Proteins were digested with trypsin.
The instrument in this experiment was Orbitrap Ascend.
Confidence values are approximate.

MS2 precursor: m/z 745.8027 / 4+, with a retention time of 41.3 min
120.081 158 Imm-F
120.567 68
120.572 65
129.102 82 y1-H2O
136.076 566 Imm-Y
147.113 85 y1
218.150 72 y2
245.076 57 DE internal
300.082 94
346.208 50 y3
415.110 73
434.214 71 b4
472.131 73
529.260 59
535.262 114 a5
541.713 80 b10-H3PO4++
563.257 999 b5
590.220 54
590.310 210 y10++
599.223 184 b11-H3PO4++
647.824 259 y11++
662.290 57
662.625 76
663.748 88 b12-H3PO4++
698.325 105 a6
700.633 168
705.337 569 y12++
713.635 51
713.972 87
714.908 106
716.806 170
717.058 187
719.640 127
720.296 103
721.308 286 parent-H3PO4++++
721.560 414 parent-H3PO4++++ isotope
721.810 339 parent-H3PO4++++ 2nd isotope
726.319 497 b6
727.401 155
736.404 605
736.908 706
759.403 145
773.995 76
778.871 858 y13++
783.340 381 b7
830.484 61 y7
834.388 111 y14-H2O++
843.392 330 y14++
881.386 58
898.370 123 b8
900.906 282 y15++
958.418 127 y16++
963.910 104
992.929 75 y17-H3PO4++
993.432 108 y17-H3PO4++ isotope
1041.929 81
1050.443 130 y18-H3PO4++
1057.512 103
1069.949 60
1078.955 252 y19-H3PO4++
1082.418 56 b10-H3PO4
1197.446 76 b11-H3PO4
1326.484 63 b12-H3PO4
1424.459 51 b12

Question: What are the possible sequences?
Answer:
#1 RYGGEYGDS[Phospho]DDEFDDSFDRQSIQAK, 99%